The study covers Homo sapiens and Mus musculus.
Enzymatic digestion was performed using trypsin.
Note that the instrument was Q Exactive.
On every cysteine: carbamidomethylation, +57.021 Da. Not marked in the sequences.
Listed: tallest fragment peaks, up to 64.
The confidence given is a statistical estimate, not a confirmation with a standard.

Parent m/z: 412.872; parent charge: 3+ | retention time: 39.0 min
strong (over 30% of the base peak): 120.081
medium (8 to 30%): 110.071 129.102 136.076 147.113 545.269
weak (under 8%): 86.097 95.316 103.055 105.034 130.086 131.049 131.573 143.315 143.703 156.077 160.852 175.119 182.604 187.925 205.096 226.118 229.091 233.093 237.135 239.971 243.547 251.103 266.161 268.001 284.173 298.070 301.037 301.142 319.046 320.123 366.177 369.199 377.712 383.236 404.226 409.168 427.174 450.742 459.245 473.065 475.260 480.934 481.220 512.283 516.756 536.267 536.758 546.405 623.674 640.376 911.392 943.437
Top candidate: FGDYNKEVHK, probability 99%
PTMs: none; From protein: Ezrin (EZR, P15311); Species: Homo sapiens
Explained peaks: y1 (147.113) | y2 (284.173) | y3 (383.236) | y4 (512.283) | y5 (640.376) | y6^2 (377.712) | y7^2 (459.245) | y8^2 (516.756) | y9^2 (545.269) | b2 (205.096) | b3 (320.123) | y1-18 (129.102) | y1-17 (130.086) | y2-18 (266.161) | y6-17^2 (369.199) | y9-18^2 (536.267) | y9-17^2 (536.758) | internal VH (237.135) | internal EVH (366.177) | immonium H (110.071) | immonium F (120.081) | immonium Y (136.076)